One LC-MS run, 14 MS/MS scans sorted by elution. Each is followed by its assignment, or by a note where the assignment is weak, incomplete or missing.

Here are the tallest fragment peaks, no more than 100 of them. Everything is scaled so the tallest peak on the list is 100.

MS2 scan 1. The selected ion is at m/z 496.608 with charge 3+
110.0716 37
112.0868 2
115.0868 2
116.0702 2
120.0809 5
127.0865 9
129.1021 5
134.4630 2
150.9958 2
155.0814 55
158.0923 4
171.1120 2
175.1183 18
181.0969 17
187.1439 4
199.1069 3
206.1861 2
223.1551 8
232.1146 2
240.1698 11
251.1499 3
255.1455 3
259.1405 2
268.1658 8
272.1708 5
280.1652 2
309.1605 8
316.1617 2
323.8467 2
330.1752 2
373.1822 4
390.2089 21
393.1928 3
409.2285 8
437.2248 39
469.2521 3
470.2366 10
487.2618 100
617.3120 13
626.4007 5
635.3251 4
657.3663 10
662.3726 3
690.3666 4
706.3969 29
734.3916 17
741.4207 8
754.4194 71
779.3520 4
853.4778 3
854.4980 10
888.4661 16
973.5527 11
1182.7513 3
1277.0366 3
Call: (ac)-RTHPTVPGIPGGTR
Conf.: strong, 85%
Elemental formula: C64H106N22O19 | Calculated monoisotopic mass: 1486.8005 Da
Annotated peaks: imm H 110.0716, imm R-NH3 112.0868, internal PG-CO 127.0865, internal PG 155.0814, y1-NH3 158.0923, internal GI 171.1120, y1 175.1183, internal PT-H2O 181.0969, internal PT 199.1069, y2-NH3 259.1405, internal PGI 268.1658, a2 272.1708, b5-H2O^2 309.1605, y3-NH3 316.1617, y4-NH3 373.1822, y4 390.2089, a3 409.2285, b3 437.2248, y5-H2O 469.2521, y5-NH3 470.2366, y5 487.2618, b5-H2O 617.3120, b5 635.3251, y7 657.3663, a6 706.3969, b6 734.3916, y8 754.4194, b8 888.4661

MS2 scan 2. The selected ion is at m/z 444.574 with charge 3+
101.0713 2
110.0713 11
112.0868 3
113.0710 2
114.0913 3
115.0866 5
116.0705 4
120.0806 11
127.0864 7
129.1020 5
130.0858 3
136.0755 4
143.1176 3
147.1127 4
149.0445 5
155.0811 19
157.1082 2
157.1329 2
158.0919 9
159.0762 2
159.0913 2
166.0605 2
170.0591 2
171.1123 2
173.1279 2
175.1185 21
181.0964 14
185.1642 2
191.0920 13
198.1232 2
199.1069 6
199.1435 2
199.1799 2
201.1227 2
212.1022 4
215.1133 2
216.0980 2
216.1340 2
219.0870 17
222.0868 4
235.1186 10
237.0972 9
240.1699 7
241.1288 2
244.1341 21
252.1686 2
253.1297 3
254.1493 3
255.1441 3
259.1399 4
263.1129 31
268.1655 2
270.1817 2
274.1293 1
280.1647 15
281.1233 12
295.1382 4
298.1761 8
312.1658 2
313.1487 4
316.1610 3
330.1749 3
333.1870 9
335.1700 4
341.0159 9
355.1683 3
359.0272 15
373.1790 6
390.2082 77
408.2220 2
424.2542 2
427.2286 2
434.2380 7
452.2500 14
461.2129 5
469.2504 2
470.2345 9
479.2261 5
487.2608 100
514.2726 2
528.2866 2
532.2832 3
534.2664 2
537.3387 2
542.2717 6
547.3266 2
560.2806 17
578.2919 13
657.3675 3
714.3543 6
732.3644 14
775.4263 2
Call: (ac)-THPTVPGIPGGTR
Conf.: strong, 90%
Elemental formula: C58H94N18O18 | Calculated monoisotopic mass: 1330.6993 Da
Annotated peaks: imm H 110.0713, imm R-NH3 112.0868, a1 116.0705, internal PG-CO 127.0864, internal GI-CO 143.1176, internal PG 155.0811, y1-H2O 157.1082, y1-NH3 158.0919, internal GT 159.0762, internal GI 171.1123, internal TV-CO 173.1279, y1 175.1185, internal PT-H2O 181.0964, internal PT 199.1069, internal TV 201.1227, internal PGG 212.1022, internal GGT 216.0980, internal HP 235.1186, y5^2 244.1341, a2 253.1297, internal VPG 254.1493, y2-NH3 259.1399, b2-H2O 263.1129, internal PGI 268.1655, internal PTV-H2O 280.1647, b2 281.1233, internal PTV 298.1761, internal PGGT 313.1487, y3-NH3 316.1610, y3 333.1870, y4-NH3 373.1790, y4 390.2082, internal PTVPG 452.2500, b4-H2O 461.2129, y5-H2O 469.2504, y5-NH3 470.2345, b4 479.2261, y5 487.2608, b5-H2O 560.2806, b5 578.2919, y7 657.3675, b7-H2O 714.3543, b7 732.3644

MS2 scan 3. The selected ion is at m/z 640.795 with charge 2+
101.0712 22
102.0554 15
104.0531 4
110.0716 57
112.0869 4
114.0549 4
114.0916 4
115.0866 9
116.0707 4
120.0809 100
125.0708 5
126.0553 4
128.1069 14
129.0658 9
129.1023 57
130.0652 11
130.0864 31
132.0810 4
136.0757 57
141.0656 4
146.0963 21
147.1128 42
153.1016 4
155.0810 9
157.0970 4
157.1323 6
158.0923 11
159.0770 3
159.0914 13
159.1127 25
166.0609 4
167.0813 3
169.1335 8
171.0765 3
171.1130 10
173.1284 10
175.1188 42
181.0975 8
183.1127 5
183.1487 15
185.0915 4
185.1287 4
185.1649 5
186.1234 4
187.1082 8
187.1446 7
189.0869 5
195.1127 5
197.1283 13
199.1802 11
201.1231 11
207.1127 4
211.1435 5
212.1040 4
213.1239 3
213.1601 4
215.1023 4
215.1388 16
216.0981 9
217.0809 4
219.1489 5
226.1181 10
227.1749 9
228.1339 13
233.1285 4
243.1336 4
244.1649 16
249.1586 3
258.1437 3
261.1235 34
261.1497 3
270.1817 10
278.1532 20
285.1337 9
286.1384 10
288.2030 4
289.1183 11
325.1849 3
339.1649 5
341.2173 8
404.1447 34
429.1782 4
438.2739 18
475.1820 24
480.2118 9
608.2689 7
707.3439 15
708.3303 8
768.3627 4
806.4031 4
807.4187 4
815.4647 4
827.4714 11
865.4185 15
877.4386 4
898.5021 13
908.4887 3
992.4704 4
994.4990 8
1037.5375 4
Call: (+26)-FDDAVVQSDMK
Conf.: strong, 90%
Calculated monoisotopic mass: 1279.5755 Da
Annotated peaks: imm Q 101.0712, imm M 104.0531, imm F 120.0809, y1-H2O 129.1023, y1-NH3 130.0864, a1 146.0963, y1 147.1128, a2 261.1235, internal AVV 270.1817, y2 278.1532, internal DAV 286.1384, b2 289.1183, b3 404.1447, b4 475.1820, y4 480.2118, y5 608.2689, y6 707.3439, y7 806.4031, y8 877.4386, y9 992.4704

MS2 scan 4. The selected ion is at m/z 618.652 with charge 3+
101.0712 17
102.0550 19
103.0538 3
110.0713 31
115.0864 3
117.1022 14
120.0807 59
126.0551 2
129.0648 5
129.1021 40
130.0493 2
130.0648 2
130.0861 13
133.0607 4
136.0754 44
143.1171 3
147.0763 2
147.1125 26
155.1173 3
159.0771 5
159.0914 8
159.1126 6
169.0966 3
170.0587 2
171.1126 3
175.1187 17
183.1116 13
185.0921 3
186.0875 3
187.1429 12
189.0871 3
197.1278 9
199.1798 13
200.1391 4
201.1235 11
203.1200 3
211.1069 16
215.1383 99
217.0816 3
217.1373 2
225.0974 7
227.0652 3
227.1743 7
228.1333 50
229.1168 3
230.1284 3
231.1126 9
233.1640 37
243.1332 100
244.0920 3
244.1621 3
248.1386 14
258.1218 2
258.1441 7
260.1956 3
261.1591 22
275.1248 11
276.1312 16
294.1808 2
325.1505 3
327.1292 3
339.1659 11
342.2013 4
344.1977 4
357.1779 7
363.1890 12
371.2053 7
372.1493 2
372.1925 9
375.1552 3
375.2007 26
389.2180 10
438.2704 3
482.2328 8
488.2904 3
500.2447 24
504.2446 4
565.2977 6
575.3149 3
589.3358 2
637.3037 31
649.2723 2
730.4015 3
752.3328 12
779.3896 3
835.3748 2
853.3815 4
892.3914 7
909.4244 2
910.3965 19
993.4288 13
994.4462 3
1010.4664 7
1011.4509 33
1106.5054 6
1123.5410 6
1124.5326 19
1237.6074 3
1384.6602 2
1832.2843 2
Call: LEVQFIITGTN(deam)HHSEK
Conf.: very strong, 99%
Elemental formula: C82H128N22O27 | Calculated monoisotopic mass: 1852.9319 Da
Annotated peaks: imm Q 101.0712, imm E 102.0550, imm H 110.0713, imm F 120.0807, y1-H2O 129.1021, y1-NH3 130.0861, y1 147.1125, internal TG 159.0771, internal TN(deam)-CO 189.0871, internal II-CO 199.1798, internal VQ-CO 200.1391, internal EV-CO 201.1235, internal EV-H2O 211.1069, a2 215.1383, internal TN(deam) 217.0816, internal HS 225.0974, internal II 227.1743, internal VQ 228.1333, internal EV 229.1168, internal FI-CO 233.1640, b2 243.1332, internal QF-CO 248.1386, y2-H2O 258.1441, internal FI 261.1591, internal HH 275.1248, internal QF 276.1312, internal EVQ-H2O 339.1659, b3 342.2013, internal EVQ 357.1779, y3 363.1890, internal VQF 375.2007, internal QFI 389.2180, y4-H2O 482.2328, y4 500.2447, internal EVQF 504.2446, y5 637.3037, b6 730.4015, y6 752.3328, y7-H2O 835.3748, y7 853.3815, y8-H2O 892.3914, y8 910.3965, y9-H2O 993.4288, y9 1011.4509, y10-H2O 1106.5054, y10 1124.5326, y11 1237.6074, y12 1384.6602

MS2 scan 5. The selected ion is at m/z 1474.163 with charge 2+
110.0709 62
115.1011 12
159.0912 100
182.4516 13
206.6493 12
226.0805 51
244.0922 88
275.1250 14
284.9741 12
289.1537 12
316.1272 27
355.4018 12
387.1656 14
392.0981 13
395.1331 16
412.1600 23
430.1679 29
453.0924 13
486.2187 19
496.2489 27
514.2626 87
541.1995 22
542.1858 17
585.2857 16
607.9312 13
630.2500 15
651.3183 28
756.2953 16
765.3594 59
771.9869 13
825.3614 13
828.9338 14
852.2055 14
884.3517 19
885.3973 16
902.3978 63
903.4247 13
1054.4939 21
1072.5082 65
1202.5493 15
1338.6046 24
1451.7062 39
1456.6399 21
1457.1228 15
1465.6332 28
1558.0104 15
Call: (ac)-SNWEAGNTFTC(cam)SVLHEGLHNHHTEK
Conf.: very weak, 35%
Annotated peaks: imm H 110.0709, imm W 159.0912, b2-H2O 226.0805, b2 244.0922, internal HH 275.1250, internal WE 316.1272, internal WEA 387.1656, b3-H2O 412.1600, b3 430.1679, y4-H2O 496.2489, y4 514.2626, b4-H2O 541.1995, b4-NH3 542.1858, b5 630.2500, y5 651.3183, y6 765.3594, b8-H2O 884.3517, y7-NH3 885.3973, y9-H2O 1054.4939, y9 1072.5082, y11 1338.6046, y12 1451.7062, precursor-NH3^2 1465.6332

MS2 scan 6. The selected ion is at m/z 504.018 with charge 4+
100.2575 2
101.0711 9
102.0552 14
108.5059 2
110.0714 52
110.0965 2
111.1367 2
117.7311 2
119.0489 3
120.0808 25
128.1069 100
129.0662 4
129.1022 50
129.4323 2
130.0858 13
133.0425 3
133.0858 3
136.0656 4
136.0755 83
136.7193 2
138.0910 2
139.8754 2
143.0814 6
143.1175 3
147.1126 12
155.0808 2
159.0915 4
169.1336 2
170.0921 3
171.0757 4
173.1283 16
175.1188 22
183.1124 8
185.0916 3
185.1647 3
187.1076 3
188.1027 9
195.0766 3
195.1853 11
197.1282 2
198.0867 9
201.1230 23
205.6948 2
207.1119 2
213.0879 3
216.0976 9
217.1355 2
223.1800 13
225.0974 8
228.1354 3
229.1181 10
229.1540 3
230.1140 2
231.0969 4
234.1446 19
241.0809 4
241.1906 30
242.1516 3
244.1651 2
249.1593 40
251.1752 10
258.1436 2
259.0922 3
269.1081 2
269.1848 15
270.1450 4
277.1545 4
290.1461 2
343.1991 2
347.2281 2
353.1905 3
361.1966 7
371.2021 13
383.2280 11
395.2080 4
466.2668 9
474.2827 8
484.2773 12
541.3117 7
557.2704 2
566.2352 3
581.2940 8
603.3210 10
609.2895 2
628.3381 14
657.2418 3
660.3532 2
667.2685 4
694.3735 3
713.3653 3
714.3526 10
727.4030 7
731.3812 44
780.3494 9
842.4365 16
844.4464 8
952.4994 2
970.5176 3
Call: (ac)-LLNTVEETTKDVSGLHSK
Conf.: strong, 85%
Elemental formula: C86H145N23O32 | Calculated monoisotopic mass: 2012.0426 Da
Annotated peaks: imm E 102.0552, imm H 110.0714, a1 128.1069, y1-H2O 129.1022, y1-NH3 130.0858, y1 147.1126, y2 234.1446, a2 241.1906, b2-H2O 251.1752, internal SGL 258.1436, b2 269.1848, internal KDV 343.1991, y3-H2O 353.1905, y3 371.2021, b3 383.2280, b4-H2O 466.2668, b4 484.2773, y5 541.3117, y6 628.3381, b6-H2O 694.3735, y7 727.4030, y8 842.4365, y9 970.5176

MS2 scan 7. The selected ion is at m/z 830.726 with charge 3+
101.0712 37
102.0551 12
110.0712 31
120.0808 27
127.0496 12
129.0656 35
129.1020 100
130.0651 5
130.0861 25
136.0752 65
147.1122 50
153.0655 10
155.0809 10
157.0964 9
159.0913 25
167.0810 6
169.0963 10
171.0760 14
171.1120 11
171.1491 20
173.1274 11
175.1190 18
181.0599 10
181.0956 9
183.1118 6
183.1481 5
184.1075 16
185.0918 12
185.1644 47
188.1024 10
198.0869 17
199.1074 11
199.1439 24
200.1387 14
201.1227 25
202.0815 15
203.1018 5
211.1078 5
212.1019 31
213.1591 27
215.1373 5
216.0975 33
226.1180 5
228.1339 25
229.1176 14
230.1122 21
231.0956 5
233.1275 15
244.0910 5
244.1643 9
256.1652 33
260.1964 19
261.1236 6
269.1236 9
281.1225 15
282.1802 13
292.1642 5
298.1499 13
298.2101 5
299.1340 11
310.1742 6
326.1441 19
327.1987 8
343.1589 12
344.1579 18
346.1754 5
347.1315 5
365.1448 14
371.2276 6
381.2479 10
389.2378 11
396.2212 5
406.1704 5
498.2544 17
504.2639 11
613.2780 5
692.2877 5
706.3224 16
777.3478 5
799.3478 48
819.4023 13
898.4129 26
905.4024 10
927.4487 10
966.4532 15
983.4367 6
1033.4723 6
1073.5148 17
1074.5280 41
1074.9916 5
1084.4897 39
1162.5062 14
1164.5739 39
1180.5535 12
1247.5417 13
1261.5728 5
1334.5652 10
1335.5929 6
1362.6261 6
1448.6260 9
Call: GATNP(ox)YTEANYKPTFLSDDELK
Conf.: weak, 55%
Annotated peaks: a2 101.0712, imm E 102.0551, imm F 120.0808, b2 129.0656, y1-H2O 129.1020, y1-NH3 130.0861, imm Y 136.0752, y1 147.1122, b3-H2O 212.1019, b3 230.1122, y2 260.1964, b4-H2O 326.1441, internal KPT 327.1987, b4 344.1579, internal PTF 346.1754, y3-H2O 371.2276, y3 389.2378, y4 504.2639, internal P(ox)YTEAN 692.2877, y6 706.3224, y7 819.4023, y10 1164.5739

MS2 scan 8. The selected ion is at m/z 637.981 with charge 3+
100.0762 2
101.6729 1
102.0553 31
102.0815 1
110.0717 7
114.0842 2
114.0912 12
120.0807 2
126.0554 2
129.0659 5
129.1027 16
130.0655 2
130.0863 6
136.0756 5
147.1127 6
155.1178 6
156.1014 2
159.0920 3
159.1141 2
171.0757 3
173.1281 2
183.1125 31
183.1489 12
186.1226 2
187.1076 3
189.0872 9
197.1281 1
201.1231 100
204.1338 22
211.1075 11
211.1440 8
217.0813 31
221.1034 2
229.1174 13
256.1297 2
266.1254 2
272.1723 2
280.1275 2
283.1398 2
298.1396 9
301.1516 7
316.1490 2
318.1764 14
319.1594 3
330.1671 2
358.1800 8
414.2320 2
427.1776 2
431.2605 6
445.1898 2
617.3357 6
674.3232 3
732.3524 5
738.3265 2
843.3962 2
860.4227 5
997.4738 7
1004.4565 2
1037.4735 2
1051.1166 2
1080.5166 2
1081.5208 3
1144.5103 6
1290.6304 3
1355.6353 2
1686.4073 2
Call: (ac)-SVSELPIM(ox)HQDWLNGK
Conf.: strong, 85%
Elemental formula: C84H130N22O27S | Calculated monoisotopic mass: 1910.9196 Da
Annotated peaks: a1 102.0553, imm H 110.0717, y1-H2O 129.1027, y1-NH3 130.0863, y1 147.1127, imm W 159.0920, internal LP-CO 183.1489, y2-H2O 186.1226, y2-NH3 187.1076, internal SE-CO 189.0872, a2 201.1231, y2 204.1338, b2-H2O 211.1075, internal LP 211.1440, internal SE 217.0813, b2 229.1174, internal HQ 266.1254, b3-H2O 298.1396, y3-NH3 301.1516, b3 316.1490, y3 318.1764, internal SEL 330.1671, internal PIM(ox) 358.1800, y4-NH3 414.2320, b4-H2O 427.1776, y4 431.2605, b4 445.1898, y5 617.3357, y7-NH3 843.3962, y7 860.4227, y8 997.4738, y9-CH4SO 1080.5166, y9 1144.5103

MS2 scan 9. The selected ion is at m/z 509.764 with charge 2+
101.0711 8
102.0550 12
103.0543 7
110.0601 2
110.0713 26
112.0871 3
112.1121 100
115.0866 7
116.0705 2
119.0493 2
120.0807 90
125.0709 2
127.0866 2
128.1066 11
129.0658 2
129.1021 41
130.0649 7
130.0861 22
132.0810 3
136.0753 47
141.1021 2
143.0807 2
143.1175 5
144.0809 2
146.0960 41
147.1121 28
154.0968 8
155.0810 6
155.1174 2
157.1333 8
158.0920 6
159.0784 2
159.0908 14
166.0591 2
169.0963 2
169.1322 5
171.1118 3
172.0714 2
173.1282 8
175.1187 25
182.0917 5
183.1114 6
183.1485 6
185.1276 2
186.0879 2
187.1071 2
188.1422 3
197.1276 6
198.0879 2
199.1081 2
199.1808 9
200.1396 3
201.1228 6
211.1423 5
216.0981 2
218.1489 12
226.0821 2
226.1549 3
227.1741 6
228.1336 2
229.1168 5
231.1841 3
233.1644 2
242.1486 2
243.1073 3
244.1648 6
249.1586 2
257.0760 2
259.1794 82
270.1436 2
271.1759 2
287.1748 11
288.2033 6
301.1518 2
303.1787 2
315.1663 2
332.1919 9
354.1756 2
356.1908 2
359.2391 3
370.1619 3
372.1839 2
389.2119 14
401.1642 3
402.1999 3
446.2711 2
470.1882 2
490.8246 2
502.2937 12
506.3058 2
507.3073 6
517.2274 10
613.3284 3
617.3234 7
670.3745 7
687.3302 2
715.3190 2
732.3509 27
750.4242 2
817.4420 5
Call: (+26)-FLDDLGNAK
Conf.: strong, 85%
Calculated monoisotopic mass: 1017.5131 Da
Annotated peaks: imm F 120.0807, y1-H2O 129.1021, y1-NH3 130.0861, internal LG-CO 143.1175, a1 146.0960, y1 147.1121, internal NA-CO 158.0920, internal LG 171.1118, internal GN 172.0714, internal NA 186.0879, y2-H2O 200.1396, y2-NH3 201.1228, y2 218.1489, internal LD 229.1168, internal GNA 243.1073, a2 259.1794, b2 287.1748, y3-NH3 315.1663, y3 332.1919, internal LGNA 356.1908, y4-NH3 372.1839, y4 389.2119, internal DDLG 401.1642, b3 402.1999, y5 502.2937, b4 517.2274, y6 617.3234, b6 687.3302, y7-NH3 715.3190, y7 732.3509

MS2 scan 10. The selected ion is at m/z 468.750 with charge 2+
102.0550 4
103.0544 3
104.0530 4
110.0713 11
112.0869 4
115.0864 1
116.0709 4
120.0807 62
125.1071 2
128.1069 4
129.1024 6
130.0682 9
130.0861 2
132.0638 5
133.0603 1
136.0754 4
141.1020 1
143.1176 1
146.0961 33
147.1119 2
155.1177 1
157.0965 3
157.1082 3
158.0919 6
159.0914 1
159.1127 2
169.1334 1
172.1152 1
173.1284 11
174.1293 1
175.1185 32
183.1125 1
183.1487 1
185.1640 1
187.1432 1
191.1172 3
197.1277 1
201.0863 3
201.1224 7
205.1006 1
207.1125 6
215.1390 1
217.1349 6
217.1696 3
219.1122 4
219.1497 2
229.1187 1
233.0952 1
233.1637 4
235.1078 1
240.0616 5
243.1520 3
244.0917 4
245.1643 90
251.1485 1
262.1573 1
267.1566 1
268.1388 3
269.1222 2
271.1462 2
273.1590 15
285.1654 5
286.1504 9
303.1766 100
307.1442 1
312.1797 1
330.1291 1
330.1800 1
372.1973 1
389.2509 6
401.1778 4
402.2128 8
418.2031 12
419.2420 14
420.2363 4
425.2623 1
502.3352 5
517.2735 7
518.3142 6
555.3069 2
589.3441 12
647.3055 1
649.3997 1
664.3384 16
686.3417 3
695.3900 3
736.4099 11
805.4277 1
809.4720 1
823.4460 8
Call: (+26)-FVFVDQR
Conf.: moderate, 80%
Annotated peaks: imm R-NH3 112.0869, imm F 120.0807, a1 146.0961, y1-H2O 157.1082, y1-NH3 158.0919, y1 175.1185, internal DQ 244.0917, a2 245.1643, b2 273.1590, y2-H2O 285.1654, y2-NH3 286.1504, y2 303.1766, y3-NH3 401.1778, b3-H2O 402.2128, y3 418.2031, y4 517.2735, y5 664.3384

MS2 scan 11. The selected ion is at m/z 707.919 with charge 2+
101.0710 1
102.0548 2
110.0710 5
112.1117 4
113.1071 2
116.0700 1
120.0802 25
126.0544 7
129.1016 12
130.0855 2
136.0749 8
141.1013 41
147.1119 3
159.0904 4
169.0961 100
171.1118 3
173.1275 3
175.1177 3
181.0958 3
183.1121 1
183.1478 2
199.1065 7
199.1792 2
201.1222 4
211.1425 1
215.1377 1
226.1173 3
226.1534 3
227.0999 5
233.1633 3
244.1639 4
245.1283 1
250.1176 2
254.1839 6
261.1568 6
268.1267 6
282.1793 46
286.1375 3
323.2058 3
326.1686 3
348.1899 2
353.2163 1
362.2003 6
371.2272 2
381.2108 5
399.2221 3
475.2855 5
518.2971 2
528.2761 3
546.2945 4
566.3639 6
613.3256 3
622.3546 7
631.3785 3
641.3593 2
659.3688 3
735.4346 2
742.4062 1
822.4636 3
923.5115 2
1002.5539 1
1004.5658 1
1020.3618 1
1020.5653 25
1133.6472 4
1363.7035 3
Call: (+26)-AAILPTSIFLTNK
Conf.: strong, 85%
Calculated monoisotopic mass: 1413.8232 Da
Annotated peaks: imm F 120.0802, y1-H2O 129.1016, y1-NH3 130.0855, a2 141.1013, y1 147.1119, b2 169.0961, internal PT-CO 171.1118, internal SI-CO 173.1275, internal PT-H2O 181.0958, internal SI-H2O 183.1121, internal LP-CO 183.1478, internal PT 199.1065, internal SI 201.1222, internal LP 211.1425, internal LT 215.1377, a3 254.1839, y2 261.1568, internal PTS-H2O 268.1267, b3 282.1793, internal PTS 286.1375, internal SIF 348.1899, y3 362.2003, internal LPTS 399.2221, y4 475.2855, y5 622.3546, internal PTSIFL 659.3688, y6 735.4346, y7 822.4636, y8 923.5115, y9-H2O 1002.5539, y9 1020.5653, y10 1133.6472

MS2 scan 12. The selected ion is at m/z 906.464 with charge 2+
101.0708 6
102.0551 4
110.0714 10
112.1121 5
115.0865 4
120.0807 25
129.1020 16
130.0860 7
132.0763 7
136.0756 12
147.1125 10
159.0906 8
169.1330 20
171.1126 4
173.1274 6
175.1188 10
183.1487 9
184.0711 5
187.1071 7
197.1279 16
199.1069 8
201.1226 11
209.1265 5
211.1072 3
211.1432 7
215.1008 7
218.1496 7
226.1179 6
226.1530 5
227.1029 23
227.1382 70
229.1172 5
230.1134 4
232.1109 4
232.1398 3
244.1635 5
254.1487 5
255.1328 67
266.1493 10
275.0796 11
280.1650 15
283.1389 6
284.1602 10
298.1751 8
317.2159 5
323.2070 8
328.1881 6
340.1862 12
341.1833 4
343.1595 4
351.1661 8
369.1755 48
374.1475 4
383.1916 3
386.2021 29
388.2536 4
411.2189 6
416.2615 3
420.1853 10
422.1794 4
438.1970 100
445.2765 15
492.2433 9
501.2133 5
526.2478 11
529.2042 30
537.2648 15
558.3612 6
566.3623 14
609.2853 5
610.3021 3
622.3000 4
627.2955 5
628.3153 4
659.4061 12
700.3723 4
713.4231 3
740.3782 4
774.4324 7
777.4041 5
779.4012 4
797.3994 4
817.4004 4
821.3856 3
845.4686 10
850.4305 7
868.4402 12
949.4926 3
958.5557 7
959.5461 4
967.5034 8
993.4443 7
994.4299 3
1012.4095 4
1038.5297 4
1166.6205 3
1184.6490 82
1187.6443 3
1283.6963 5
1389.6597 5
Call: (+26)-DLNC(cam)VPEIADTLGAVAK
Conf.: strong, 85%
Calculated monoisotopic mass: 1810.9135 Da
Annotated peaks: imm E 102.0551, y1-H2O 129.1020, y1-NH3 130.0860, y1 147.1125, y2-NH3 201.1226, y2 218.1496, a2 227.1382, b2 255.1328, y3 317.2159, internal PEI 340.1862, a3 341.1833, b3-H2O 351.1661, b3 369.1755, internal NC(cam)V 374.1475, y4 388.2536, internal PEIA 411.2189, y5 445.2765, a4 501.2133, internal PEIAD 526.2478, b4 529.2042, y6 558.3612, internal PEIADT 627.2955, y7 659.4061, y8 774.4324, y15^2 779.4012, y9 845.4686, y10 958.5557, y12 1184.6490

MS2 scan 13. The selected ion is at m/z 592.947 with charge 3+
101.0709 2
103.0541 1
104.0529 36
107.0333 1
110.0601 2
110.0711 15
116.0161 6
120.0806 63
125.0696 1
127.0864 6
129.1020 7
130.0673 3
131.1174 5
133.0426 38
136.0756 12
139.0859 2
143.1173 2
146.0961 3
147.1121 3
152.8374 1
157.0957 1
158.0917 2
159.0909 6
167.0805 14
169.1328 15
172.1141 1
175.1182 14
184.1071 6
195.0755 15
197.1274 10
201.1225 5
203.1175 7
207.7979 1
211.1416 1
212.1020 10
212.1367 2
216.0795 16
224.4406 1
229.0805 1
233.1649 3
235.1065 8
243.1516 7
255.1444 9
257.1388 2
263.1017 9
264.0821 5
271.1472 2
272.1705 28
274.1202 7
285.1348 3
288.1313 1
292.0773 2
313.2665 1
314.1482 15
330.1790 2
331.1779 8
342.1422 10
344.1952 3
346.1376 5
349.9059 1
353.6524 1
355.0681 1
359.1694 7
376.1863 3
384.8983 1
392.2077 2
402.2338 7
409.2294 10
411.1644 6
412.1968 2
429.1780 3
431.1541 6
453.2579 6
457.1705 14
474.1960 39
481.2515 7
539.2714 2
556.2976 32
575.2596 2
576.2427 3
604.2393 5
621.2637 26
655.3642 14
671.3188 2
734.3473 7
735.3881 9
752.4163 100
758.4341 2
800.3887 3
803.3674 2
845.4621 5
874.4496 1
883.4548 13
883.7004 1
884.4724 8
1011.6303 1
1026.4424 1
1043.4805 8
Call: (+26)-QGFDFLC(cam)MPVFHPR
Conf.: strong, 90%
Calculated monoisotopic mass: 1775.8276 Da
Annotated peaks: imm Q 101.0709, imm M 104.0529, imm H 110.0711, imm F 120.0806, a1 127.0864, imm C(cam) 133.0426, y1-NH3 158.0917, internal PV-CO 169.1328, y1 175.1182, a2 184.1071, b2-NH3 195.0755, internal PV 197.1274, b2 212.1020, internal FD-CO 235.1065, y2-NH3 255.1444, internal FH-CO 257.1388, internal FD 263.1017, internal C(cam)M-CO 264.0821, y2 272.1705, internal LC(cam) 274.1202, internal FH 285.1348, internal C(cam)M 292.0773, a3 331.1779, b3-NH3 342.1422, internal PVF 344.1952, b3 359.1694, internal DFL 376.1863, y3 409.2294, b4-NH3 457.1705, b4 474.1960, internal PVFH 481.2515, y4-NH3 539.2714, y4 556.2976, b5-NH3 604.2393, b5 621.2637, y5 655.3642, b6 734.3473, y6-NH3 735.3881, y6 752.4163, y13-NH3^2 803.3674, y7 883.4548, y8 1043.4805

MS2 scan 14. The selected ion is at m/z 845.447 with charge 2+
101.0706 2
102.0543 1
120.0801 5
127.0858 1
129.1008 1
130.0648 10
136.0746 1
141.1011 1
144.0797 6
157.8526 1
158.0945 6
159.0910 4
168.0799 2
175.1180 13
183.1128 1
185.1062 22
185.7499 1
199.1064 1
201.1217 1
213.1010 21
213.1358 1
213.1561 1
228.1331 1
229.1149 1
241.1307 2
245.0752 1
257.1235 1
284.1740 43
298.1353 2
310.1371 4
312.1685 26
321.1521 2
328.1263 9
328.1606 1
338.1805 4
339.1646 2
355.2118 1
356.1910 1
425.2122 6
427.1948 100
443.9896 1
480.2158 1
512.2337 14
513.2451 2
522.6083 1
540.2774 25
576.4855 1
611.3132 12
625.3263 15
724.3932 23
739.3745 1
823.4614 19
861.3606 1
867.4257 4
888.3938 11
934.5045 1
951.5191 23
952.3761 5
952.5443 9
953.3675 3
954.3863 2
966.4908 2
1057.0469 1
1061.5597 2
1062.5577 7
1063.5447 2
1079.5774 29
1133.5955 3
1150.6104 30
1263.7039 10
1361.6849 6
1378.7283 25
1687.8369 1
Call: (+26)-VWDLAQQVVLSSYR
Conf.: strong, 85%
Calculated monoisotopic mass: 1688.8886 Da
Annotated peaks: imm Q 101.0706, imm Y 136.0746, imm W 159.0910, y1 175.1180, internal LS-H2O 183.1128, internal LS 201.1217, internal VL 213.1561, internal QV 228.1331, internal DL 229.1149, internal QQ 257.1235, a2 284.1740, b2 312.1685, y2-NH3 321.1521, internal AQQ 328.1606, y2 338.1805, internal QQV 356.1910, y3 425.2122, b3 427.1948, b4 540.2774, b5 611.3132, y5 625.3263, y6 724.3932, b6 739.3745, y7 823.4614, b7 867.4257, y8 951.5191, b8 966.4908, y9-H2O 1061.5597, y9-NH3 1062.5577, y9 1079.5774, y10-NH3 1133.5955, y10 1150.6104, y11 1263.7039, y12-NH3 1361.6849, y12 1378.7283

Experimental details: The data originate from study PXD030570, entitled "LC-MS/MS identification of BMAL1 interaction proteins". The biological source of the sample is Homo sapiens. The study examines how the circadian clock protein BMAL1 protects primate mesenchymal progenitor cells from aging by stabilizing heterochromatin and silencing LINE1. This dataset identifies BMAL1-interacting proteins by pull-down with BMAL1 as bait compared with a luciferase (Luc) control, followed by LC-MS/MS. The proteins were cleaved with trypsin. Instrument = Q Exactive; fragmentation = HCD.